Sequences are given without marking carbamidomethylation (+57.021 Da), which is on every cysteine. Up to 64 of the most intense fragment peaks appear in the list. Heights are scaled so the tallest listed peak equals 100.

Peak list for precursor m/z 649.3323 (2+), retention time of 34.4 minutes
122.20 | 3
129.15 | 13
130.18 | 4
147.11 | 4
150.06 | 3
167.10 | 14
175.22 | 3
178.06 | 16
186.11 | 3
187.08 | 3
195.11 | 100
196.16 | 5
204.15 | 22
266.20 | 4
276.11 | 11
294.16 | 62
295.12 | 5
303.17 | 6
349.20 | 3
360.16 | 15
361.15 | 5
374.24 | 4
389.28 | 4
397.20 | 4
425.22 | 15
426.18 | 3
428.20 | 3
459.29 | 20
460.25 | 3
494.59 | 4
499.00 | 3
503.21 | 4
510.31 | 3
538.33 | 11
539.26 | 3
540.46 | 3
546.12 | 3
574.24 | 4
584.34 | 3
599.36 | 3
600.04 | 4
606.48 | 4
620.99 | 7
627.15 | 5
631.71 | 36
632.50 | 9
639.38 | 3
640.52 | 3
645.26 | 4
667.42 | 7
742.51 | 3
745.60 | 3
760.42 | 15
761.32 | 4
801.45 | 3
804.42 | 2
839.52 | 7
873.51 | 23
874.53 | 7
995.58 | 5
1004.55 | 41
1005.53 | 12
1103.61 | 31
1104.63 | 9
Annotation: y1-H2O (129.15), y1 (147.11), a2 (167.10), b2-NH3 (178.06), y2-H2O (186.11), b2 (195.11), y2 (204.15), a3 (266.20), b3-H2O (276.11), b3 (294.16), y3 (303.17), y4 (360.16), y4 M+1 (361.15), a4 (397.20), b4 (425.22), b4 M+1 (426.18), y5 (459.29), y5 M+1 (460.25), a5 (510.31), b5 (538.33), b5 M+1 (539.26), y12^2+ (620.99), a6 (639.38), b6 (667.42), y8 (760.42), y8 M+1 (761.32), b8 (839.52), y9 (873.51), y9 M+1 (874.53), b10 (995.58), y10 (1004.55), y10 M+1 (1005.53), y11 (1103.61), y11 M+1 (1104.63)
Peptide: GHVMLEGDVGVGK, probability 0.99
Chemical formula: C55H92N16O18S; Theoretical neutral mass: 1296.6496 Da; Precursor mass error: +0.3 ppm; Intensity explained: 78%; Bonds covered: 11 of 12; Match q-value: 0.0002; Precursor neutral mass: 1296.650 Da

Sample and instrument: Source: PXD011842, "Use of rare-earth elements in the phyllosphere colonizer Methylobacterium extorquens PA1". Sample origin: Methylorubrum extorquens PA1. Conditions of this sample: strain: PA1; material: bacterial cells. Proteins were subjected to digestion with trypsin. Fragmentation by HCD; spectra measured on Orbitrap Fusion. Fragments were measured at unit resolution, so match them within 0.5 m/z.